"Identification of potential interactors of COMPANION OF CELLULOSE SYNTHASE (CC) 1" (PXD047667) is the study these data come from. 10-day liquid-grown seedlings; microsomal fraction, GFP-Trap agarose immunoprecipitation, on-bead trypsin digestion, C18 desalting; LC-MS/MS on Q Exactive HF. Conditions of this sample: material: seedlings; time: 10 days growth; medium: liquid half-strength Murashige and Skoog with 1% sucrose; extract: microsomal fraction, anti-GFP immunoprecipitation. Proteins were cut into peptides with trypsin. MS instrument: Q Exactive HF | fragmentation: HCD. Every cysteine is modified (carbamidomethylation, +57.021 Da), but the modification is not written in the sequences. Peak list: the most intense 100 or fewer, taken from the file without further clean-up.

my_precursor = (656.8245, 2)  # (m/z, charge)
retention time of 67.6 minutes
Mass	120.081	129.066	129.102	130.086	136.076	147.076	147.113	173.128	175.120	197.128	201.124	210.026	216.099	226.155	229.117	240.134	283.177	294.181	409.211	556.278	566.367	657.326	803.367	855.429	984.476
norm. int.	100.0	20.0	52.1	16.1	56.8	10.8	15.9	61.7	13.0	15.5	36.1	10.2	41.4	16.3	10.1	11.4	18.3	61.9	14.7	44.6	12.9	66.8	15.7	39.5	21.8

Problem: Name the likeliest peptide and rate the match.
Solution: AGSLEGLEFDFK (confident, 99%)

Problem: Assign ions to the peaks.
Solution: 147.113 y_1, 294.181 y_2, 409.211 y_3, 556.278 y_4, 855.429 y_7, 984.476 y_8, 129.066 b_2, 216.099 b_3, 129.102 y_1-18, 130.086 y_1-17, 173.128 internal SL-28, 201.124 internal SL, 120.081 imm. F